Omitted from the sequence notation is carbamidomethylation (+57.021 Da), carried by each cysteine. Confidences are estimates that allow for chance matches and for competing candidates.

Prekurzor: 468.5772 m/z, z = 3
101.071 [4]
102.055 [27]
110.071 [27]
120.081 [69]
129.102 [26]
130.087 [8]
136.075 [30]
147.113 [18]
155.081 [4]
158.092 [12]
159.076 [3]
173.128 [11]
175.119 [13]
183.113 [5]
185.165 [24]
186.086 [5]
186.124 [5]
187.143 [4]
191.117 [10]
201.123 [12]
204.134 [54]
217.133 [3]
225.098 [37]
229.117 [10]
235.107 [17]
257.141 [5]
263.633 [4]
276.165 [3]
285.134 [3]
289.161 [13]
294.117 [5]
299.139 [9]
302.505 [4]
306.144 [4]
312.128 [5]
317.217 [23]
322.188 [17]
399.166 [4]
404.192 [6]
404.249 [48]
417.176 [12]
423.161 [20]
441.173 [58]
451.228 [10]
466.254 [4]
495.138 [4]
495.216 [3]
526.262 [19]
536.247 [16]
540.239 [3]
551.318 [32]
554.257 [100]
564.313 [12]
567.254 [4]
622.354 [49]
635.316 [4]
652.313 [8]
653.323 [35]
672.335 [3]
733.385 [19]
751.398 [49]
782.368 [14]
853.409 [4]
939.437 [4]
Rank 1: SHSEIVEAFSIGK 99%
PTMs: none
Calculated mass: 1402.7092 Da
Cleavages seen: 11 of 12
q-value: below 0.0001
Protein's organism: Nasonia vitripennis
Measured neutral mass: 1402.710 Da
Order taken from the database: S1-H2
Fragment assignments:
mz,ion
102.06,Imm-E
110.07,Imm-H
120.08,Imm-F
129.10,y1-H2O
130.09,y1-NH3
147.11,y1
173.13,internal SI-CO
183.11,internal SI-H2O
186.12,y2-H2O
201.12,internal SI
204.13,y2
225.10,b2
229.12,internal VE
235.11,internal FS
276.17,y5(2+)
294.12,b3-H2O
306.14,internal AFS
312.13,b3
317.22,y3
404.25,y4
423.16,b4-H2O
441.17,b4
526.26,a5
536.25,b5-H2O
551.32,y5
554.26,b5
622.35,y6
635.32,b6-H2O
653.32,b6
733.39,y7-H2O
751.40,y7
782.37,b7
853.41,b8

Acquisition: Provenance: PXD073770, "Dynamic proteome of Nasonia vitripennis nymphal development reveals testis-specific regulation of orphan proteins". Sample species: Nasonia vitripennis. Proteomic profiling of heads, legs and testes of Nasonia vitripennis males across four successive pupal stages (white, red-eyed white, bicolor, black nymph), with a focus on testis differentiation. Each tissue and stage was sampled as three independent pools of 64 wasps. Protease: trypsin. Data acquired on Q Exactive HF.